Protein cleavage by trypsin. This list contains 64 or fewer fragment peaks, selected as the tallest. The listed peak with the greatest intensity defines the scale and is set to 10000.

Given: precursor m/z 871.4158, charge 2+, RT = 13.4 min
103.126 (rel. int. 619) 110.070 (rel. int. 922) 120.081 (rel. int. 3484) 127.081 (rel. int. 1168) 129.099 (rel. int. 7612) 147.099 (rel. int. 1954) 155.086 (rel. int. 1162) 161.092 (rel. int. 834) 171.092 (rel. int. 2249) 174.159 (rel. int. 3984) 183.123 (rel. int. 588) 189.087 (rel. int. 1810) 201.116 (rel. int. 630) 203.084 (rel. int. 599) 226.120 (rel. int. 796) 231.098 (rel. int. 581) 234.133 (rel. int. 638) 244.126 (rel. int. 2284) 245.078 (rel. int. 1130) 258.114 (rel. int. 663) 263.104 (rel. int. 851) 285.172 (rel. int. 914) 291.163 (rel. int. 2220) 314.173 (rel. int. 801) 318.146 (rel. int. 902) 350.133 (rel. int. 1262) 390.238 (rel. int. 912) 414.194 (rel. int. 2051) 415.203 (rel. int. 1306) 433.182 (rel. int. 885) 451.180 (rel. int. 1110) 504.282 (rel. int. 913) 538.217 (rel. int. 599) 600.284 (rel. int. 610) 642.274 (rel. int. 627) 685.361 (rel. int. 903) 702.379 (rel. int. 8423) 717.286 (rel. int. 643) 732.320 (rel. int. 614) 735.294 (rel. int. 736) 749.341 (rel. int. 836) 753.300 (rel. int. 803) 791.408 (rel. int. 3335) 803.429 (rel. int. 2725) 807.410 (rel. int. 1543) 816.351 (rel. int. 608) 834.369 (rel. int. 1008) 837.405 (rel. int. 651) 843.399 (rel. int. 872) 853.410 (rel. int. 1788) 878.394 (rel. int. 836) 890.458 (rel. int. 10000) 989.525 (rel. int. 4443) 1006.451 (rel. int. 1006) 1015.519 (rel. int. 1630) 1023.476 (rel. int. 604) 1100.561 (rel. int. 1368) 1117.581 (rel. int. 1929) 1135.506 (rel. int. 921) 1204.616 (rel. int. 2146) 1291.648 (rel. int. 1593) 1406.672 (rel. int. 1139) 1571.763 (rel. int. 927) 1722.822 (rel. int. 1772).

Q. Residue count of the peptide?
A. A total of 17 residues.

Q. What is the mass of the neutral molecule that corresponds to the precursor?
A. Take the m/z, subtract 1.00728, multiply what remains by 2, and you get 1740.817 Da.

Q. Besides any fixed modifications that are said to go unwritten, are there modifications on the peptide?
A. The answer is no.

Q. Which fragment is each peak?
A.
  120.081 imm. F
  161.092 a2
  189.087 b2
  263.104 int FD
  291.163 y3
  318.146 b3-H2O
  350.133 int SFD
  390.238 y4
  451.180 b4
  504.282 y5
  538.217 b5
  685.361 y7-NH3
  702.379 y7
  735.294 b7-H2O
  753.300 b7
  803.429 y8
  834.369 b8-H2O
  890.458 y9
  989.525 y10
  1100.561 y11-NH3
  1117.581 y11
  1204.616 y12
  1291.648 y13
  1406.672 y14

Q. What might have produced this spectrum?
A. TSFDSSQVSTPTNVGSK 0.99

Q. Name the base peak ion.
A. m/z 890.458, ion y9, the last 9 residues (STPTNVGSK), charge 1+.

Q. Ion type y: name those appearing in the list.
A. y3, y4, y5, y7, y8, y9, y10, y11, y12, y13 and y14.

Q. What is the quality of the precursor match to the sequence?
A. We calculate m/z 871.4156, so the error is +0.2 ppm.

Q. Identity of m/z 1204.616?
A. m/z 1204.616 corresponds to y12, i.e. the last 12 residues (SQVSTPTNVGSK), charge 1+.